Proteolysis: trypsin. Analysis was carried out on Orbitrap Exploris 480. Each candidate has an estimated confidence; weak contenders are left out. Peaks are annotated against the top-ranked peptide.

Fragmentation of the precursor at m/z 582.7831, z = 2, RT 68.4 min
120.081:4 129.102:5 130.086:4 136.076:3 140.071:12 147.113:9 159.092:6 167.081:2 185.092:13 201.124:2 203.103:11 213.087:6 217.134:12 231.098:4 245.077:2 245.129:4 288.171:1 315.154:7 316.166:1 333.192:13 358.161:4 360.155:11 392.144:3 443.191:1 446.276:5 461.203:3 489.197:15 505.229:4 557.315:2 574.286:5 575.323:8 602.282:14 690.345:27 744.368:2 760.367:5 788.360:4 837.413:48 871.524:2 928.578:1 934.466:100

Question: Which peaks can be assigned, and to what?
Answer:
  120.081 imm. F
  129.102 y1-H2O
  130.086 y1-NH3
  147.113 y1
  159.092 imm. W
  203.103 a2
  213.087 b2-H2O
  217.134 int(PF-CO)
  231.098 b2
  245.077 int(DE)
  245.129 int(PF)
  316.166 y2-NH3
  333.192 y2
  358.161 int(DEL)
  360.155 int(PFD)
  392.144 int(FDE)
  446.276 y3
  461.203 int(TPFD)
  489.197 int(PFDE)
  505.229 int(FDEL)
  575.323 y4
  602.282 int(PFDEL)
  690.345 y5
  788.360 int(PFDELW)
  837.413 y6
  934.466 y7

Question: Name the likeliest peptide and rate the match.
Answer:
- ETPFDELWK - secure, 99%

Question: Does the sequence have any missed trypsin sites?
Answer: Zero missed sites.

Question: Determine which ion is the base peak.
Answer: The signal at m/z 934.466 is annotated y7: the last 7 residues (PFDELWK), charge 1+.